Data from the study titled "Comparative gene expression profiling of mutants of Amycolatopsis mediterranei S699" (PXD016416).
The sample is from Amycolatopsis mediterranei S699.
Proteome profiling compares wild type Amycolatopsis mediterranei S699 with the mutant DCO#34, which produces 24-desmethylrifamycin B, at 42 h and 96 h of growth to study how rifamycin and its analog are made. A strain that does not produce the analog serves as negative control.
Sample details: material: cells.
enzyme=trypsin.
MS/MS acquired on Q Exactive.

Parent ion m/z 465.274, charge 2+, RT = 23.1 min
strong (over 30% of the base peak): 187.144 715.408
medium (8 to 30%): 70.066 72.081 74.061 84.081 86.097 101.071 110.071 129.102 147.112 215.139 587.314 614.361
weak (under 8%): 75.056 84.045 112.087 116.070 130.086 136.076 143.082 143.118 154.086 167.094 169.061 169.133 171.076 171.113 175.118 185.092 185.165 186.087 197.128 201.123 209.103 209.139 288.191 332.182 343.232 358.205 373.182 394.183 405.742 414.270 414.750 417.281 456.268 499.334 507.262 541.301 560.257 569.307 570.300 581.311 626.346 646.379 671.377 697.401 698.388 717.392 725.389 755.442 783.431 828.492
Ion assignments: a2+ (187.144), y6+ (715.408), Imm-L/I (86.097), b2+ (215.139), Imm-V (72.081), a1+ (74.061), y1-H2O+ (129.102), Imm-P (70.066), y1+ (147.112), b5+ (587.314), Imm-K-NH3 (84.081), y5+ (614.361), y1-NH3+ (130.086), y4+ (499.334), y7++ (414.750), prec-H2O++ (456.268), int(TDR) (373.182), y6-NH3+ (698.388), y6++ (358.205), b2-H2O+ (197.128), y6-H2O+ (697.401), a7+ (755.442), y7+ (828.492), b5-H2O+ (569.307), b7+ (783.431), y3+ (343.232), a3+ (288.191), y7-H2O++ (405.742), Imm-R-NH3 (112.087)
Top hit: TLTDRPVK, 99%
Modified residues: none | Share of listed intensity explained: 79% | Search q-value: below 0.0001 | Source protein: 5-methyltetrahydropteroyltriglutamate-homocysteine S-methyltransferase (RAM_26780, A0A9R0P042) | Residues: 118-125 | Protein's organism: Amycolatopsis mediterranei | Residues the ladder does not order: P6-V7